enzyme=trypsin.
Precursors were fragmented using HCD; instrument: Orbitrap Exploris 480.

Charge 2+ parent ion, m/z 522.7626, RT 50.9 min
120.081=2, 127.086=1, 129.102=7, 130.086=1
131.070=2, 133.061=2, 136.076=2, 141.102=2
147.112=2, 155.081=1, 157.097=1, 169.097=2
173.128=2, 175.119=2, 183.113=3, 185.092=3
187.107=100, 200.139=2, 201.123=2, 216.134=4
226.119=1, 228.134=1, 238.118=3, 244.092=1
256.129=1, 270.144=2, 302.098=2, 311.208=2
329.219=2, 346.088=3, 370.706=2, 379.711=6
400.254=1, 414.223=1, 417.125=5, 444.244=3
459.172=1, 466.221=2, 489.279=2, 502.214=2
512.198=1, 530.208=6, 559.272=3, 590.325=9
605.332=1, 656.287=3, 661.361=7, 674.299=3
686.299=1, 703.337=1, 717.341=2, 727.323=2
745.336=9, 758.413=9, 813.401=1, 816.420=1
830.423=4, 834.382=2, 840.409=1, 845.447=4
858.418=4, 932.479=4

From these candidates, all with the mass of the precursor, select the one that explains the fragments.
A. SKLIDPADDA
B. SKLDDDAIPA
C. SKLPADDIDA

B, SKLDDDAIPA.

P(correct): 99%
Peak labels: y2 187.107, b2 216.134, b3 329.219, b4 444.244, b5 559.272, b6 674.299, b7 745.336, b8 858.418, y2-18 169.097, b3-18 311.208, b6-18 656.287, b7-18 727.323, b8-18 840.409, a7 717.341, a8 830.423, int(DDA) 302.098, int(DDD) 346.088, int(DDDA) 417.125, int(LDDD) 459.172